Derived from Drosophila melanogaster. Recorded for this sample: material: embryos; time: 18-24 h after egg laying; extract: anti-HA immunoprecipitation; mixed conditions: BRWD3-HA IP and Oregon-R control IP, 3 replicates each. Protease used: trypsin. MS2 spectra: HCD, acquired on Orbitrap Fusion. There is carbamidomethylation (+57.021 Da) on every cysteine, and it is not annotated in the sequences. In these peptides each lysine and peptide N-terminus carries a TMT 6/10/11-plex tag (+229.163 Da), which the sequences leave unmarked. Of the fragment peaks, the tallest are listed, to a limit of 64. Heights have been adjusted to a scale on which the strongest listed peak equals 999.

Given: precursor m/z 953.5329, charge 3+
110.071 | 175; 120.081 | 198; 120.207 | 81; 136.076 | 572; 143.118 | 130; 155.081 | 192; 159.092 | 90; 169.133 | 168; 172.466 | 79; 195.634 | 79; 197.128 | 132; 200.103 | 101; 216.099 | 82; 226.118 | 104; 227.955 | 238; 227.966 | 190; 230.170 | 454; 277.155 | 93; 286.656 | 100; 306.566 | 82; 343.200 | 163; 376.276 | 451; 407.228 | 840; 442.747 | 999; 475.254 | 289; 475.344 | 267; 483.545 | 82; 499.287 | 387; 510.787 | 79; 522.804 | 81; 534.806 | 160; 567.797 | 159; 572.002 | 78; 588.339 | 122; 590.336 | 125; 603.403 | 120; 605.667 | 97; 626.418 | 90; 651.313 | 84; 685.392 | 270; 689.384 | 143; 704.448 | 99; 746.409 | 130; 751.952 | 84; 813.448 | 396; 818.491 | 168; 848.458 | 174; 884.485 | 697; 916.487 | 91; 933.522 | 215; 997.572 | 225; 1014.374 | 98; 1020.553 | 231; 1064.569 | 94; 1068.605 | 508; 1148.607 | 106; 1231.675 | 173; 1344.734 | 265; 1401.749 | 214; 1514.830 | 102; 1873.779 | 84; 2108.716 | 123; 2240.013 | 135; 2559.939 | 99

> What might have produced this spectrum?
NMPIQAIAYLIGPVQSDNTQVK, 99%

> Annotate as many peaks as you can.
| m/z | ion |
|---|---|
| 376.276 | y1 |
| 475.344 | y2 |
| 603.403 | y3 |
| 704.448 | y4 |
| 818.491 | y5 |
| 933.522 | y6 |
| 1020.553 | y7 |
| 510.787 | y7(2+) |
| 1148.607 | y8 |
| 1401.749 | y11 |
| 475.254 | b2 |
| 685.392 | b4 |
| 813.448 | b5 |
| 884.485 | b6 |
| 997.572 | b7 |
| 1068.605 | b8 |
| 1231.675 | b9 |
| 1344.734 | b10 |
| 916.487 | y6-NH3 |
| 155.081 | int. GP |
| 169.133 | int. PV-CO |
| 197.128 | int. PV |
| 200.103 | int. QA |
| 216.099 | int. QS |
| 277.155 | int. YL |
| 136.076 | imm. Y |
| 230.170 | whole tag |

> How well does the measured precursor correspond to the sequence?
The deviation from the calculated m/z of 953.5332 is -0.3 ppm.

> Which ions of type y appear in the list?
y1, y2, y3, y4, y5, y6, y7, y8 and y11.